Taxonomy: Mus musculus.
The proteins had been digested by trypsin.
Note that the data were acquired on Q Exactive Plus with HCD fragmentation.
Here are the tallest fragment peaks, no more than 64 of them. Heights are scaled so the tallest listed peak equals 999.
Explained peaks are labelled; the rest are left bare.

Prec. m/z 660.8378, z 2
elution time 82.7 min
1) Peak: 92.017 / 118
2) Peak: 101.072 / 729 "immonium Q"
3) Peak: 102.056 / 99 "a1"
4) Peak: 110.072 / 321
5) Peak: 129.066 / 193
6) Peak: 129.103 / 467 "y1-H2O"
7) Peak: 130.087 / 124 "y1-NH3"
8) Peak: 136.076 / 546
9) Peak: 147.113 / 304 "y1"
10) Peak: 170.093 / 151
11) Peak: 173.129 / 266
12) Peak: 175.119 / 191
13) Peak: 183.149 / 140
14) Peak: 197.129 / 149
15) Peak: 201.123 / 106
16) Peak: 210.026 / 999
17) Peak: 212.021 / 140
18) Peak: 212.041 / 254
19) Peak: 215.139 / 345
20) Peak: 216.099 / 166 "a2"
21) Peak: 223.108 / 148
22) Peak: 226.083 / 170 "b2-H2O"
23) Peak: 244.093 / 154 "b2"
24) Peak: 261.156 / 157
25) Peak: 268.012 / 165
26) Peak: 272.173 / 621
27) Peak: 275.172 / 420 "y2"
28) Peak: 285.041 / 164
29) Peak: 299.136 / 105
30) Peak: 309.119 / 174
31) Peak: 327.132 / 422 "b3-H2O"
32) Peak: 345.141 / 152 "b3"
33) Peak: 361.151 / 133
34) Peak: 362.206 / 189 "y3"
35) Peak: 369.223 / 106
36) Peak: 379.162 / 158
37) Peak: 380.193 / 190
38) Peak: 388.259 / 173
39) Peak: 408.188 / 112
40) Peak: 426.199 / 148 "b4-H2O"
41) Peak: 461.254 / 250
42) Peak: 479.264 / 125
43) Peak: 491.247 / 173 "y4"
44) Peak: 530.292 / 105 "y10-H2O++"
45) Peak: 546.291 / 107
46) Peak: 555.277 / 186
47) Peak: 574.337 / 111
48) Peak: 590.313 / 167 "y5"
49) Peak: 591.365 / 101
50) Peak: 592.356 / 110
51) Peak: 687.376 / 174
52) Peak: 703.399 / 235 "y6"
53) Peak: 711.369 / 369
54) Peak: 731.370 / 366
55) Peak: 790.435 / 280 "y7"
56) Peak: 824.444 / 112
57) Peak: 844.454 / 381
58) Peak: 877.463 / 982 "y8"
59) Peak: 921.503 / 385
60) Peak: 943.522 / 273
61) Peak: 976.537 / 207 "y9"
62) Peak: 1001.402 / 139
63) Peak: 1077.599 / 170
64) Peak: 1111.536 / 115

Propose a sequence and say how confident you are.
ENTVSSLVESQK (confidence 0.99)